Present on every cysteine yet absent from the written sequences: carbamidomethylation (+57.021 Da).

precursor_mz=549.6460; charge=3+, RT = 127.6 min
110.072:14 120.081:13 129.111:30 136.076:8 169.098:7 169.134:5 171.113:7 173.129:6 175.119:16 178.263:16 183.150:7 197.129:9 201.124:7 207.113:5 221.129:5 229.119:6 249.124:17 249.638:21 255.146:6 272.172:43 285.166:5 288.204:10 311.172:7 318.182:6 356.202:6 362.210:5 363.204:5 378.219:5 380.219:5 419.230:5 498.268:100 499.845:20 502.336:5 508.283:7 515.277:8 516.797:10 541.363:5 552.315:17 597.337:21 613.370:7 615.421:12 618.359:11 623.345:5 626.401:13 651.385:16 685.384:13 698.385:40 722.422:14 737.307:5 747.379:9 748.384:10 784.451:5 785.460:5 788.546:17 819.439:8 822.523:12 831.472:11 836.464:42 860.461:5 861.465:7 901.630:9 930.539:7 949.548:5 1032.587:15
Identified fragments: 175.119 is y1, 272.172 is y2, 498.268 is y4, 249.638 is y4++, 597.337 is y5, 698.385 is y6, 197.129 is b2, 552.315 is b5, 651.385 is b6, 722.422 is b7, 836.464 is b8, 949.548 is b9, 255.146 is y2-NH3, 819.439 is b8-NH3, 1032.587 is b10-H2O, 169.134 is a2, 171.113 is internal VA, 173.129 is internal TV-CO, 201.124 is internal TV
Possible sequences:
1) VPLNQVANITVPEPR (almost certain)
Mods: none
Molecular formula: C73H123N21O22
Theoretical neutral mass: 1645.9152 Da
Error: +0.6 ppm
Matched intensity: 49%
Cleavages seen: 10 of 14
Source protein: Ribosome-recycling factor (frr, Q2K8Y4)
Precursor neutral mass: 1645.916 Da

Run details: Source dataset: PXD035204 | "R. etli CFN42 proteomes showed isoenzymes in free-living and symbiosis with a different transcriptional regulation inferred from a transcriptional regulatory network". organism=Rhizobium etli CFN 42. The sample: strain: CFN42; material: free-living cells; setting: free-living culture; time: 6 h growth; medium: minimal medium with ammonium chloride and succinate. Peptides were generated by digestion with trypsin. Instrument: LTQ (fragmentation by HCD).